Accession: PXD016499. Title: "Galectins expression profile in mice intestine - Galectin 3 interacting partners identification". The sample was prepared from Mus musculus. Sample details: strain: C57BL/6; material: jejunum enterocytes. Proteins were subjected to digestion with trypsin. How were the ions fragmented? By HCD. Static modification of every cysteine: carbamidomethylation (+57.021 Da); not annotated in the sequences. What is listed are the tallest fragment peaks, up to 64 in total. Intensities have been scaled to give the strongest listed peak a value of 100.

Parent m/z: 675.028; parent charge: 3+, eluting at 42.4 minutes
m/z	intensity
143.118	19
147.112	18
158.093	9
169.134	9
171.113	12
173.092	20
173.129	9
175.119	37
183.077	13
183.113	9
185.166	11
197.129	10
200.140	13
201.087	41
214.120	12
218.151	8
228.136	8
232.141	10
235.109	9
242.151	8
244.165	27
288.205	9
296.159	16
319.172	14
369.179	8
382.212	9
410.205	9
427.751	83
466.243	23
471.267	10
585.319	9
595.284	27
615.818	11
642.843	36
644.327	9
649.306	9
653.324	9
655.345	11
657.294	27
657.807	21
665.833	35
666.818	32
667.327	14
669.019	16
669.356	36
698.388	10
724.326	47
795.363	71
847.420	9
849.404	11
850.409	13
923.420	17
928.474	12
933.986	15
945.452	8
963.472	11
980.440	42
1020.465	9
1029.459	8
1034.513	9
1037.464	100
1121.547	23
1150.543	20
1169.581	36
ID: RPSILPESSSDLRNPAAGR (0.90)
Monoisotopic mass: 2022.0606 Da | Explained intensity: 21% | Bonds covered: 6 of 18 | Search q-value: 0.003 | From protein: Rho guanine nucleotide exchange factor 5 (Arhgef5, E9Q7D5) | Protein positions: 1027-1045 | Neutral mass: 2022.062 Da
Interpreted peaks:
158.093 y1-NH3
175.119 y1
232.141 y2
427.751 y8²⁺
471.267 y5
615.818 y12²⁺
669.019 p-H2O³⁺
669.356 p-NH3³⁺
933.986 y18²⁺
1169.581 b11
Another precursor seems to contribute: EALGGQAEEFSGR, charge 2, m/z 675.82; its peaks: b2 201.087, y3 319.172, y4 466.243, y5 595.284, y6 724.326, y7 795.363, y8 923.420, y9 980.440, y10 1037.464, y11 1150.543